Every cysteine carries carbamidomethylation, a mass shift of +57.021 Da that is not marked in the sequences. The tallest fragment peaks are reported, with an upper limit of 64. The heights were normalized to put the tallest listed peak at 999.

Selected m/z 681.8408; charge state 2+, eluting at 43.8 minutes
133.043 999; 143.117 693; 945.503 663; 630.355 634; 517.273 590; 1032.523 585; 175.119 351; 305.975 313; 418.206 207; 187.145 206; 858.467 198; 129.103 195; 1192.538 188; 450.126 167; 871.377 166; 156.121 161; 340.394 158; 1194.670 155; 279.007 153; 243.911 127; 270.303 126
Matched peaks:
133.04,immonium C(cam)
143.12,a2
175.12,y1
418.21,y3
450.13,int CSSD
517.27,y4
630.36,y5
858.47,y7
945.50,y8
1032.52,y9
Plausible peptides: {"GICSSDILVQDR": 0.99}
Chemical formula: C55H95N17O21S | Calculated monoisotopic mass: 1361.6609 Da | Matched intensity: 72% | Taxon: Homo sapiens | Neutral mass: 1361.667 Da | Order not fixed by the main ion series: G1-C3, D6-I7, Q10-D11

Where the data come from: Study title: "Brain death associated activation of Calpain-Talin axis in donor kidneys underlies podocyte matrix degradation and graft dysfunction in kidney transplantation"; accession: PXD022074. Taxon: Homo sapiens. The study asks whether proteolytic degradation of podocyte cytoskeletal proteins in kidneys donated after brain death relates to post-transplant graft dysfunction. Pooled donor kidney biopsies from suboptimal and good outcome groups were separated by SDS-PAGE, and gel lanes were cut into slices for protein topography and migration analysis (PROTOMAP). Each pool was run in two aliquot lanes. Sample conditions: run type: fraction series; material: kidney cortex biopsy, pooled; fraction: gel slice 01. Digestion protease: trypsin. The experiment used Q Exactive HF as its mass spectrometer.